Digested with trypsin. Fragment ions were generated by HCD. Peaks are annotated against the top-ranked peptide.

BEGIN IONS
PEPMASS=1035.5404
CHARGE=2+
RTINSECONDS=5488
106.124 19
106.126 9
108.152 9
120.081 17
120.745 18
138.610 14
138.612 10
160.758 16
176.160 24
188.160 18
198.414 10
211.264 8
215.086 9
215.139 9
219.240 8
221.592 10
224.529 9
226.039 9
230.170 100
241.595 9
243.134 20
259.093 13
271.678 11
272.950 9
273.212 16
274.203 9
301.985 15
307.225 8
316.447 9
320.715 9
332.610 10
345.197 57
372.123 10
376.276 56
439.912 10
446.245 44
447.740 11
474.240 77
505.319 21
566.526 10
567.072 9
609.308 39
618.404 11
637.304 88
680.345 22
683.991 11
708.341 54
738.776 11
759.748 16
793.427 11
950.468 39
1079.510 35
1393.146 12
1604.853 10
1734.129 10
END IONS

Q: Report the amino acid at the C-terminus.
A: Lysine, written K.

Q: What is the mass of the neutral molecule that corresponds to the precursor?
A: 2069.066 Da, obtained as 2 × (m/z − 1.00728).

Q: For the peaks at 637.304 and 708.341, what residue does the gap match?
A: Observed difference: 71.037. Matching residue: alanine (A). Residue mass: 71.037.

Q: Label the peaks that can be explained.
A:
376.276: y1
505.319: y2
618.404: y3
345.197: b1
474.240: b2
637.304: b3
708.341: b4
950.468: b6
1079.510: b7
446.245: a2
609.308: a3
680.345: a4
215.139: internal LE-CO
243.134: internal LE
259.093: internal EE
230.170: whole tag

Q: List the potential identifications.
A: [+229.1629]-DEYALEEMLELEK[+229.1629], probability 99%

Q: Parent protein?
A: CDK-activating kinase assembly factor MAT1 (Mat1, Q8SX08), residues 143 to 155.

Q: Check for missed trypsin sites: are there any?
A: Missed sites: 0.

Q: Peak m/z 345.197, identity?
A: At m/z 345.197 the ion is b1, which denotes the first residue (D), charge 1+.